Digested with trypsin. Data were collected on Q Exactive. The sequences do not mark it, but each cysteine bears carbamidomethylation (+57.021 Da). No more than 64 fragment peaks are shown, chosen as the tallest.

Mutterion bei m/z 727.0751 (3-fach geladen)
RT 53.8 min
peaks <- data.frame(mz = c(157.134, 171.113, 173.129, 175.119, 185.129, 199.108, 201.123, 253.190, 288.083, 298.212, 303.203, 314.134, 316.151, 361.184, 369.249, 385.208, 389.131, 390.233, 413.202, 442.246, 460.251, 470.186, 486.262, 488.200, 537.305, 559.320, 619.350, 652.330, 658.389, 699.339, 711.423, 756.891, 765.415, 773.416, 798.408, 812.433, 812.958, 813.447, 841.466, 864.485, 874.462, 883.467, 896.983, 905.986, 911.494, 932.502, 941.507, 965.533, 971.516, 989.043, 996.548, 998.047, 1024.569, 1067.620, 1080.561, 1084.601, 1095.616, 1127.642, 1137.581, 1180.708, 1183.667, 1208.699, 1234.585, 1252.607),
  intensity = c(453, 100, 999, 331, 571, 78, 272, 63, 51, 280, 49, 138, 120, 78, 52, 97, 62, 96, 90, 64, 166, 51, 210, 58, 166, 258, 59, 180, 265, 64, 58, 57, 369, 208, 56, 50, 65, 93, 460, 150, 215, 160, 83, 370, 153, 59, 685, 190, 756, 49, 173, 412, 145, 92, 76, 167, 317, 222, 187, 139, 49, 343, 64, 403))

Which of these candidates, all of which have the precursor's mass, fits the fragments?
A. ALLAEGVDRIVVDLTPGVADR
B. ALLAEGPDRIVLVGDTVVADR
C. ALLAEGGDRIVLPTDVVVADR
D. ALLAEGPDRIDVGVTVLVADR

Candidate C.

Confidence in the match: confident
Annotation: 175.119 is y1 +R, 361.184 is y3 +AD, 460.251 is y4 +V, 559.320 is y5 +V, 658.389 is y6 +V, 773.416 is y7 +D, 874.462 is y8 +T, 971.516 is y9 +P, 486.262 is y9++, 1084.601 is y10 +L, 1183.667 is y11 +V, 812.958 is y15++, 841.466 is y16++ +G, 905.986 is y17++ +E, 941.507 is y18++ +A, 998.047 is y19++ +L, 185.129 is b2 +AL, 298.212 is b3 +L, 369.249 is b4 +A, 883.467 is b9, 996.548 is b10 +I, 1095.616 is b11 +V, 1208.699 is b12 +L, 896.983 is y17-H2O++, 932.502 is y18-H2O++, 989.043 is y19-H2O++, 537.305 is b6-H2O, 157.134 is a2, 1067.620 is a11, 1180.708 is a12, 171.113 is internal VA, 199.108 is internal PT, 314.134 is internal PTD, 316.151 is internal TDV, 385.208 is internal VVAD, 413.202 is internal PTDV